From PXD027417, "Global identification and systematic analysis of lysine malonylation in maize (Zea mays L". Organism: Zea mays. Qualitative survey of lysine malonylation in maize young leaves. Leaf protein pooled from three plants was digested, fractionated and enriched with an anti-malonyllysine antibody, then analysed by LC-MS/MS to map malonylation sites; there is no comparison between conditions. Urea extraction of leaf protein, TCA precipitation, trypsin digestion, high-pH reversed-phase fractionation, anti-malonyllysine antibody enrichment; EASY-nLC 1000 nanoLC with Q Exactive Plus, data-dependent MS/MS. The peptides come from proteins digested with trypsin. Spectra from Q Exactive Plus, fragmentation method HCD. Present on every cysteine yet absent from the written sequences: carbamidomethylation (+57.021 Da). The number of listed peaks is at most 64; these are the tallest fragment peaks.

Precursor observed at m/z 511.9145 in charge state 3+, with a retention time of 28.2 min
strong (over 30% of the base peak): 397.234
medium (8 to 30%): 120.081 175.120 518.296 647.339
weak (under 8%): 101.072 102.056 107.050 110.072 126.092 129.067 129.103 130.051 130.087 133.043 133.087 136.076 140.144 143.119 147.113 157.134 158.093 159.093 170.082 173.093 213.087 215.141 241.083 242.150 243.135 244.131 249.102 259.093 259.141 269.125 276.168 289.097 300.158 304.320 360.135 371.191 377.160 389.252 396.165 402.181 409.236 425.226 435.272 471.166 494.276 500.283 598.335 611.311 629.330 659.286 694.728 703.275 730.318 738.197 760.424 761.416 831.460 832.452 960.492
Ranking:
1. GACAK[Malonyl]EALEELTR	0.99
Modified residues: malonylation on K5 | Monoisotopic mass: 1532.7141 Da | Matched intensity: 34% | Cleavages seen: 10 of 12 | Precursor neutral mass: 1532.722 Da
What each peak is:
175.12	y1
276.17	y2
389.25	y3
518.30	y4
647.34	y5
760.42	y6
831.46	y7
129.07	b2
289.10	b3
360.14	b4
703.28	b6
158.09	y1-NH3
259.14	y2-NH3
500.28	y4-H2O
629.33	y5-H2O
101.07	a2
102.06	Imm-E
133.04	Imm-C(cam)
761.42	y6 iso1
832.45	y7 iso1